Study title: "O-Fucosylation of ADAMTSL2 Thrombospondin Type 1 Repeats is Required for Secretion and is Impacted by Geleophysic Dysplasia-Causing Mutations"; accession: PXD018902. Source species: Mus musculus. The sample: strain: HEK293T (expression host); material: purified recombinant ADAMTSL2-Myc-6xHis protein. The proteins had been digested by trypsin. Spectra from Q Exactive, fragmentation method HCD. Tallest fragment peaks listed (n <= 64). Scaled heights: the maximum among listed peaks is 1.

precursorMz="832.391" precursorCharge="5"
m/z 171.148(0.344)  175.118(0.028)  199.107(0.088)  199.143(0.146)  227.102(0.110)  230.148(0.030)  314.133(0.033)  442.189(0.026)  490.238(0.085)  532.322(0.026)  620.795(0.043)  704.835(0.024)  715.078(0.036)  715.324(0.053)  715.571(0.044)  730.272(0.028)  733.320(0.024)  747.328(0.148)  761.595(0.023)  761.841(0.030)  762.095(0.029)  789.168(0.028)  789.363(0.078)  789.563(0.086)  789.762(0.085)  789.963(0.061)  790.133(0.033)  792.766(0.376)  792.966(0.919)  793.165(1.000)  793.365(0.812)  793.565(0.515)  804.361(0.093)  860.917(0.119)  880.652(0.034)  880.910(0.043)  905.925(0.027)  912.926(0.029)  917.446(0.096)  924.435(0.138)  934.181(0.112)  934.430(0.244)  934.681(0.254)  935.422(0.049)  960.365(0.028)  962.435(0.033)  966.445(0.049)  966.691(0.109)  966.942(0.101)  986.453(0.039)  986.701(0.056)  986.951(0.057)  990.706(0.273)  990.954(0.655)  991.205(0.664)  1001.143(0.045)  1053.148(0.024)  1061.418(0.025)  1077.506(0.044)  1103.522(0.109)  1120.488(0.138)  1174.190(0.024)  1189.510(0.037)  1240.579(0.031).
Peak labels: y1 +R (175.118), y3 +WE (490.238), y5 +QD (733.320), y6 +A (804.361), y7 +L (917.446), y8 +W (1103.522), y9 +H (1240.579), y9^2 (620.795), y11^2 +PA (704.835), y14^2 +KNC[Carbamidomethyl] (905.925), y18^2 (1120.488), y18^3 (747.328), y23^3 (924.435), y27^3 (1077.506), y33^5 (792.766), b2 +VV (199.143), a2 (171.148), y33^5 13C (792.966), y33^5 13C2 (793.165), y33^5 13C3 (793.365)
Best match: VVPESQC[Carbamidomethyl]QTETKPLAIHPC[Carbamidomethyl]GDKNC[Carbamidomethyl]PAHWLAQDWER - fairly confident, 90%
PTMs: carbamidomethylation on C7, carbamidomethylation on C19 and carbamidomethylation on C24
Formula: C179H273N53O56S3
Theoretical neutral mass: 4156.9306 Da
Explained intensity: 50%
Measured neutral mass: 4156.919 Da
Order not fixed by the main ion series: P3-Q8, T9-K12, P13-H17, P18-D21, K22-C24, P25-A26, Q31-D32, W33-E34